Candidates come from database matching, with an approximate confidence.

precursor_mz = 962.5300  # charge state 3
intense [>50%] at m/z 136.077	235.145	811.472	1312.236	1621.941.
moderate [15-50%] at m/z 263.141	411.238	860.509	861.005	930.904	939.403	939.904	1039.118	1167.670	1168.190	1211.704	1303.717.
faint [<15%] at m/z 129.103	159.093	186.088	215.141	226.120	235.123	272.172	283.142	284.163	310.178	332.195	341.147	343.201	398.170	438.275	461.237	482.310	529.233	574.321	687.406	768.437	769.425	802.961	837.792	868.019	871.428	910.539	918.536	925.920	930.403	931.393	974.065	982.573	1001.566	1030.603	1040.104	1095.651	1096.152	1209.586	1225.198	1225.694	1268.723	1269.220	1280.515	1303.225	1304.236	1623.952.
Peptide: YVSSDGSILQTIPANKPLSQVLLEGQK (prob. 99%)
Molecular formula: C128H213N33O42 | Precursor error: +4.7 ppm | Source protein: E3 ubiquitin-protein ligase CBL-C (CBLC, Q9ULV8) | Protein positions: 277-303 | Species: Homo sapiens
Peak labels: 129.103 [y1-H2O] | 136.077 [imm. Y] | 186.088 [internal AN] | 215.141 [internal TI] | 235.145 [a2] | 263.141 [b2] | 283.142 [internal PAN] | 332.195 [y3] | 343.201 [internal LQT] | 411.238 [internal PANK] | 461.237 [y4] | 574.321 [y5] | 687.406 [y6] | 802.961 [y15-NH3^2] | 811.472 [y15^2] | 868.019 [y16^2] | 918.536 [y17^2] | 974.065 [y18-NH3^2] | 982.573 [y18^2] | 1001.566 [y9] | 1030.603 [y19-NH3^2] | 1039.118 [y19^2] | 1095.651 [y20^2] | 1167.670 [y22^2] | 1211.704 [y11] | 1225.198 [y23^2] | 1225.694 [y23^2+i] | 1268.723 [y24^2] | 1269.220 [y24^2+i] | 1303.225 [y25-H2O^2] | 1303.717 [y25-NH3^2] | 1312.236 [y25^2] | 1621.941 [y15]

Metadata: Origin (species): Homo sapiens. Which fragmentation method? HCD.